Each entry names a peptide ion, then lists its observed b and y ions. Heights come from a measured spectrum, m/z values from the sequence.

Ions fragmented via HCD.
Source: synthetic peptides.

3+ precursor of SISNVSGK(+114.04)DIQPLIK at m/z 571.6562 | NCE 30
- pk 147.113 19 "y(1)"
- pk 201.123 46 "b(2)"
- pk 260.197 15 "y(2)"
- pk 288.155 5 "b(3)"
- pk 373.281 4 "y(3)"
- pk 402.198 2 "b(4)"
- pk 470.334 79 "y(4)"
- pk 501.267 7 "b(5)"
- pk 534.824 8 "y(8)^2"
- pk 558.288 1 "b(10)^2"
- pk 563.335 10 "y(9)^2"
- pk 598.392 16 "y(5)"
- pk 606.851 36 "y(10)^2"
- pk 656.385 25 "y(11)^2"
- pk 711.476 18 "y(6)"
- pk 713.407 9 "y(12)^2"
- pk 756.923 100 "y(13)^2"
- pk 813.465 2 "y(14)^2"
- pk 826.503 40 "y(7)"
- pk 1002.485 3 "b(9)"
- pk 1068.641 8 "y(8)"
- pk 1125.663 21 "y(9)"
- pk 1212.695 33 "y(10)"
- pk 1311.763 3 "y(11)"

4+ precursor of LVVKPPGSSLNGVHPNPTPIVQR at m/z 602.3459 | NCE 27
- pk 213.160 25 "b(2)"
- pk 306.695 7 "y(5)^2"
- pk 312.228 2 "b(3)"
- pk 433.261 2 "b(9)^2"
- pk 511.293 7 "y(9)^2"
- pk 579.823 4 "y(10)^2"
- pk 612.383 30 "y(5)"
- pk 656.353 100 "y(19)^3"
- pk 657.867 5 "y(12)^2"
- pk 699.052 12 "y(20)^3"
- pk 714.889 21 "y(13)^2"
- pk 732.075 25 "y(21)^3"
- pk 765.097 11 "y(22)^3"
- pk 771.431 9 "y(14)^2"
- pk 798.946 9 "b(16)^2"
- pk 810.483 2 "y(7)"
- pk 814.947 5 "y(15)^2"
- pk 865.514 5 "b(9)"
- pk 897.997 2 "b(18)^2"
- pk 935.500 7 "y(18)^2"
- pk 984.026 18 "y(19)^2"
- pk 1021.579 5 "y(9)"

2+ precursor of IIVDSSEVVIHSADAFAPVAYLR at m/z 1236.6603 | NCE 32
- pk 175.119 14 "y(1)"
- pk 227.175 22 "b(2)"
- pk 288.203 4 "y(2)"
- pk 326.244 5 "b(3)"
- pk 441.271 11 "b(4)"
- pk 451.266 7 "y(3)"
- pk 522.303 10 "y(4)"
- pk 528.303 6 "b(5)"
- pk 597.319 6 "y(11)^2"
- pk 615.335 8 "b(6)"
- pk 709.365 14 "y(13)^2"
- pk 718.425 36 "y(6)"
- pk 744.377 27 "b(7)"
- pk 765.907 3 "y(14)^2"
- pk 789.462 18 "y(7)"
- pk 815.441 9 "y(15)^2"
- pk 843.446 32 "b(8)"
- pk 864.975 5 "y(16)^2"
- pk 929.497 2 "y(17)^2"
- pk 936.530 12 "y(8)"
- pk 942.514 19 "b(9)"
- pk 973.013 3 "y(18)^2"
- pk 1007.567 47 "y(9)"
- pk 1016.529 11 "y(19)^2"
- pk 1055.598 5 "b(10)"
- pk 1074.042 8 "y(20)^2"
- pk 1122.594 17 "y(10)"
- pk 1123.576 17 "y(21)^2"
- pk 1180.118 2 "y(22)^2"
- pk 1192.657 13 "b(11)"
- pk 1193.631 32 "y(11)"
- pk 1279.689 8 "b(12)"
- pk 1280.663 71 "y(12)"
- pk 1350.726 2 "b(13)"
- pk 1417.722 100 "y(13)"
- pk 1465.753 7 "b(14)"
- pk 1530.806 47 "y(14)"
- pk 1536.790 4 "b(15)"
- pk 1629.875 30 "y(15)"
- pk 1683.859 4 "b(16)"
- pk 1728.943 9 "y(16)"
- pk 1754.896 5 "b(17)"
- pk 1857.986 2 "y(17)"
- pk 1945.018 3 "y(18)"

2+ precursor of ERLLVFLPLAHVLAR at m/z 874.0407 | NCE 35
- pk 175.119 100 "y(1)"
- pk 246.156 3 "y(2)"
- pk 286.151 19 "b(2)"
- pk 359.240 3 "y(3)"
- pk 436.274 3 "b(7)^2"
- pk 484.800 6 "b(8)^2"
- pk 512.319 6 "b(4)"
- pk 576.861 3 "b(10)^2"
- pk 595.367 6 "y(5)"
- pk 611.388 6 "b(5)"
- pk 645.390 31 "b(11)^2"
- pk 666.405 6 "y(6)"
- pk 694.924 16 "b(12)^2"
- pk 751.466 6 "b(13)^2"
- pk 758.456 6 "b(6)"
- pk 786.985 6 "b(14)^2"
- pk 809.519 59 "y(14)^2"
- pk 871.540 16 "b(7)"
- pk 876.541 47 "y(8)"
- pk 989.625 16 "y(9)"
- pk 1081.677 6 "b(9)"
- pk 1136.694 28 "y(10)"
- pk 1152.714 25 "b(10)"
- pk 1235.762 16 "y(11)"
- pk 1289.773 3 "b(11)"
- pk 1348.846 9 "y(12)"
- pk 1461.930 16 "y(13)"
- pk 1572.962 6 "b(14)"

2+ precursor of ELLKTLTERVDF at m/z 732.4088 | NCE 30
- pk 166.086 9 "y(1)"
- pk 243.134 52 "b(2)"
- pk 356.218 13 "b(3)"
- pk 484.313 7 "b(4)"
- pk 536.283 7 "y(4)"
- pk 542.822 5 "b(9)^2"
- pk 554.803 39 "y(9)^2"
- pk 585.361 13 "b(5)"
- pk 592.356 4 "b(10)^2"
- pk 611.346 31 "y(10)^2"
- pk 649.869 38 "b(11)^2"
- pk 665.325 7 "y(5)"
- pk 667.888 10 "y(11)^2"
- pk 698.445 5 "b(6)"
- pk 766.373 34 "y(6)"
- pk 879.457 47 "y(7)"
- pk 980.505 100 "y(8)"
- pk 1108.600 35 "y(9)"
- pk 1221.684 13 "y(10)"

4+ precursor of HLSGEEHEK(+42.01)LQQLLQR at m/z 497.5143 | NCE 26
- pk 175.119 7 "y(1)"
- pk 208.634 4 "y(3)^2"
- pk 251.150 9 "b(2)"
- pk 265.176 1 "y(4)^2"
- pk 303.178 24 "y(2)"
- pk 363.837 5 "b(9)^3"
- pk 395.678 1 "b(7)^2"
- pk 401.532 2 "b(10)^3"
- pk 416.262 77 "y(3)"
- pk 444.218 19 "b(11)^3"
- pk 460.199 2 "b(8)^2"
- pk 486.904 11 "b(12)^3"
- pk 529.346 49 "y(4)"
- pk 545.252 100 "b(9)^2"
- pk 601.794 83 "b(10)^2"
- pk 657.404 24 "y(5)"
- pk 665.823 53 "b(11)^2"
- pk 729.852 46 "b(12)^2"
- pk 786.394 5 "b(13)^2"
- pk 919.390 2 "b(8)"
- pk 1202.580 2 "b(10)"

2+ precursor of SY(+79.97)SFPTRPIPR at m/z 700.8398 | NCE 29
- pk 272.172 44 "y(2)"
- pk 319.708 2 "y(5)^2"
- pk 331.069 9 "b(2)"
- pk 418.101 9 "b(3)"
- pk 418.759 100 "y(7)^2"
- pk 482.309 34 "y(4)"
- pk 492.293 20 "y(8)^2"
- pk 535.809 30 "y(9)^2"
- pk 565.169 6 "b(4)"
- pk 638.410 5 "y(5)"
- pk 657.324 2 "y(10)^2"
- pk 739.457 2 "y(6)"
- pk 836.510 7 "y(7)"
- pk 919.371 16 "b(7)"
- pk 1016.424 2 "b(8)"
- pk 1129.508 45 "b(9)"
- pk 1226.561 2 "b(10)"

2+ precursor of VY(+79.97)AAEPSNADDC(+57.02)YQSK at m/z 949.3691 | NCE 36
- pk 147.113 2 "y(1)"
- pk 234.145 7 "y(2)"
- pk 343.105 99 "b(2)"
- pk 362.203 7 "y(3)"
- pk 414.142 100 "b(3)"
- pk 485.180 56 "b(4)"
- pk 525.267 10 "y(4)"
- pk 614.222 8 "b(5)"
- pk 642.762 6 "y(11)^2"
- pk 685.297 25 "y(5)"
- pk 800.324 18 "y(6)"
- pk 915.351 13 "y(7)"
- pk 986.388 11 "y(8)"
- pk 1100.431 8 "y(9)"
- pk 1187.463 10 "y(10)"
- pk 1284.516 69 "y(11)"
- pk 1413.559 4 "y(12)"
- pk 1484.596 3 "y(13)"

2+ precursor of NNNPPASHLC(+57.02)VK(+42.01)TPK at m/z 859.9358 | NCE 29
- pk 147.113 2 "y(1)"
- pk 229.093 25 "b(2)"
- pk 244.166 22 "y(2)"
- pk 343.136 10 "b(3)"
- pk 345.213 8 "y(3)"
- pk 515.319 3 "y(4)"
- pk 640.345 11 "y(11)^2"
- pk 688.871 100 "y(12)^2"
- pk 745.893 12 "y(13)^2"
- pk 774.418 6 "y(6)"
- pk 887.502 5 "y(7)"
- pk 1024.561 7 "y(8)"
- pk 1111.593 5 "y(9)"
- pk 1182.630 2 "y(10)"
- pk 1279.683 18 "y(11)"
- pk 1374.658 2 "b(12)"
- pk 1376.735 18 "y(12)"

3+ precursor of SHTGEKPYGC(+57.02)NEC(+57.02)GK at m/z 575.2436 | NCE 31
- pk 147.113 5 "y(1)"
- pk 204.134 11 "y(2)"
- pk 225.098 100 "b(2)"
- pk 326.146 15 "b(3)"
- pk 364.165 17 "y(3)"
- pk 369.182 5 "b(7)^2"
- pk 494.187 6 "y(8)^2"
- pk 512.210 5 "b(5)"
- pk 542.713 25 "y(9)^2"
- pk 606.760 10 "y(10)^2"
- pk 607.250 13 "y(5)"
- pk 699.792 31 "y(12)^2"
- pk 750.316 71 "y(13)^2"
- pk 767.281 10 "y(6)"
- pk 824.303 32 "y(7)"
- pk 987.366 15 "y(8)"
- pk 1084.419 63 "y(9)"

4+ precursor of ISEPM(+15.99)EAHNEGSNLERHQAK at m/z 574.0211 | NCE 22
- pk 201.123 16 "b(2)"
- pk 330.166 3 "b(3)"
- pk 530.929 6 "y(14)^3"
- pk 655.306 100 "y(17)^3"
- pk 692.645 32 "b(18)^3"
- pk 698.320 39 "y(18)^3"
- pk 727.331 84 "y(19)^3"

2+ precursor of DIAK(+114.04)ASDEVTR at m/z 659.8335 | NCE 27
- pk 175.119 3 "y(1)"
- pk 229.118 19 "b(2)"
- pk 276.167 7 "y(2)"
- pk 300.155 7 "b(3)"
- pk 375.235 4 "y(3)"
- pk 504.278 7 "y(4)"
- pk 510.259 37 "y(8)^2"
- pk 542.293 19 "b(4)"
- pk 545.778 78 "y(9)^2"
- pk 602.320 8 "y(10)^2"
- pk 613.330 8 "b(5)"
- pk 619.305 9 "y(5)"
- pk 700.362 2 "b(6)"
- pk 706.337 47 "y(6)"
- pk 777.374 100 "y(7)"
- pk 815.389 2 "b(7)"
- pk 944.432 1 "b(8)"
- pk 1019.512 22 "y(8)"
- pk 1043.500 2 "b(9)"
- pk 1090.549 20 "y(9)"
- pk 1144.548 1 "b(10)"

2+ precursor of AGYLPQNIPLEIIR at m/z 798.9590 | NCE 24
- pk 175.119 2 "y(1)"
- pk 288.203 2 "y(2)"
- pk 292.129 45 "b(3)"
- pk 401.287 2 "y(3)"
- pk 405.213 13 "b(4)"
- pk 502.266 2 "b(5)"
- pk 596.856 100 "y(10)^2"
- pk 630.325 2 "b(6)"
- pk 653.398 13 "y(11)^2"
- pk 740.466 34 "y(6)"
- pk 744.367 2 "b(7)"
- pk 853.551 5 "y(7)"
- pk 857.452 8 "b(8)"
- pk 967.594 7 "y(8)"
- pk 1095.652 3 "y(9)"
- pk 1192.705 56 "y(10)"